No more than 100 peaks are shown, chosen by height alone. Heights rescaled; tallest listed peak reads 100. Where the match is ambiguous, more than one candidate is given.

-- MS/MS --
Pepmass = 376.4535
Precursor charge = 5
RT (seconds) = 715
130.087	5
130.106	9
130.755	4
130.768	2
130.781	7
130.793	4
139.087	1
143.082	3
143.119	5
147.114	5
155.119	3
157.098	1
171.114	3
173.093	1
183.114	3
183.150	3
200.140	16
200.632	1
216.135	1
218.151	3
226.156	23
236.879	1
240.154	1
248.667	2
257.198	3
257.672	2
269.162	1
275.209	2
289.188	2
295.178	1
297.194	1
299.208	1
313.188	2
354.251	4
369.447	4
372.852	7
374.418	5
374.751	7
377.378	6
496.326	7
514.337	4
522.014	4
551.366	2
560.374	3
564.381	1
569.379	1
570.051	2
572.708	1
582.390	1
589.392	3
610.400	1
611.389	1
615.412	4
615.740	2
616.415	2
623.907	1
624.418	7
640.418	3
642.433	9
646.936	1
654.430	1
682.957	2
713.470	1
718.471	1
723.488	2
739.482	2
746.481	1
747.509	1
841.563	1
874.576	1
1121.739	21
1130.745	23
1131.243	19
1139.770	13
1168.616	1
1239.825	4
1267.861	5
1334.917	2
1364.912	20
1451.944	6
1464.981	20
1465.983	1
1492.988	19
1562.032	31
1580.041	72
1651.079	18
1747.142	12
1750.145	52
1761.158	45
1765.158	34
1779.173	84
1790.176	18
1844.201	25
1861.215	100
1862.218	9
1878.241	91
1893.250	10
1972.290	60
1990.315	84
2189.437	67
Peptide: VAKSPKKAKVAKPKKAAK
Chance of being right: 50%
Could also be: KVAKSPKKAKVAKPKKAA 40%
The evidence is split between these peptides.
Neutral mass: 1877.231 Da
Ions assigned for the first candidate: 130.09 y1-NH3, 143.12 a2, 147.11 y1, 171.11 b2, 200.14 y2-H2O, 200.63 y4-NH3(2+), 218.15 y2, 289.19 y3, 295.18 int(KSP-H2O), 297.19 b6-H2O(2+), 299.21 b3, 313.19 int(KSP), 354.25 int(PKK), 372.85 parent-H2O(5+), 496.33 int(PKKAA), 570.05 y16(3+), 610.40 b12-NH3(2+), 611.39 b6, 642.43 y6, 739.48 b7, 841.56 y8, 1139.77 y11, 1267.86 y12, 1562.03 y15-H2O, 1580.04 y15, 1761.16 y17-H2O, 1779.17 y17, 1878.24 parent

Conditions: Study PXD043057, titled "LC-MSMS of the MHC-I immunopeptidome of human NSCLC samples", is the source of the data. The sample under study is from Homo sapiens. Recorded for this sample: material: lung tumor tissue; clinical group: non-small cell lung carcinoma; extract: MHC class I immunoprecipitation (W6/32), eluted peptides. Undigested sample; no protease applied. The mass spectrometer was orbitrap.